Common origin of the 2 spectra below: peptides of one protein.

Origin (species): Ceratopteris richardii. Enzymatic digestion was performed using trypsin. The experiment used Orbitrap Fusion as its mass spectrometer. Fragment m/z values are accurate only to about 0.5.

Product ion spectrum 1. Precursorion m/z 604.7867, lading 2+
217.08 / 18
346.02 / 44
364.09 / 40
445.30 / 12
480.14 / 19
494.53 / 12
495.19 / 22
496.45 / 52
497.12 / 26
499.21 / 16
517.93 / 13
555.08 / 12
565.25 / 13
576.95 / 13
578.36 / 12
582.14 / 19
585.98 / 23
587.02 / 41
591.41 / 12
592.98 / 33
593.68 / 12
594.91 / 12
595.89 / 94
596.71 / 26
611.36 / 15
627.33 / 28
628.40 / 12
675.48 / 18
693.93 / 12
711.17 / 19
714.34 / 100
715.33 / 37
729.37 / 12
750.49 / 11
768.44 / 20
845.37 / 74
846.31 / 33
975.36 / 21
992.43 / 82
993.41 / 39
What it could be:
#1 DTFMSFFVSK: very high, 99%
Identified fragments: [(217.08, "b2 or y2-NH3"), (346.02, "b3-H2O"), (364.09, "b3"), (480.14, "y4"), (495.19, "b4"), (582.14, "b5"), (595.89, "parent-H2O++"), (627.33, "y5"), (628.40, "y5 iso1"), (711.17, "b6-H2O"), (714.34, "y6"), (715.33, "y6 iso1"), (729.37, "b6"), (845.37, "y7"), (846.31, "y7 iso1"), (975.36, "b8"), (992.43, "y8"), (993.41, "y8 iso1")]

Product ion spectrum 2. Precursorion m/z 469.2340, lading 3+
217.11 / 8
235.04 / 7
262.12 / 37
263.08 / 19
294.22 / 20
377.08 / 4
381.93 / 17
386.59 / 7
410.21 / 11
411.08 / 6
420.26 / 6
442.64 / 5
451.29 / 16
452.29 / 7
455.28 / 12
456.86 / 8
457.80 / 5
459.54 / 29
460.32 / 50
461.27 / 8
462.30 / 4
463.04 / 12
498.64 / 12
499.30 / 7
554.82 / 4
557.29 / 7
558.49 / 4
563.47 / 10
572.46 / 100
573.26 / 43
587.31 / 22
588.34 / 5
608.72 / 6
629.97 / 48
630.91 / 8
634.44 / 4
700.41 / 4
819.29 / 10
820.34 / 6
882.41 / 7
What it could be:
#1 FDFSHGKPIDSR: very high, 99%
Identified fragments: [(235.04, "a2"), (262.12, "y2"), (294.22, "y5++"), (377.08, "y3"), (381.93, "y10+++"), (410.21, "b3 or b7++"), (455.28, "y8++"), (498.64, "y9++"), (563.47, "y10-H2O++"), (572.46, "y10++"), (587.31, "y5"), (588.34, "y5 iso1"), (629.97, "y11++"), (819.29, "b7"), (820.34, "b7 iso1")]

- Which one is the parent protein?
  Alanine--tRNA ligase (KP509_17G026800, A0A8T2SWV6).

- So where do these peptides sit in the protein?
  DTFMSFFVSK (22-31), FDFSHGKPIDSR (634-645).

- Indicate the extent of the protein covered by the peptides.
  In residues: 22 of 960, or 2%.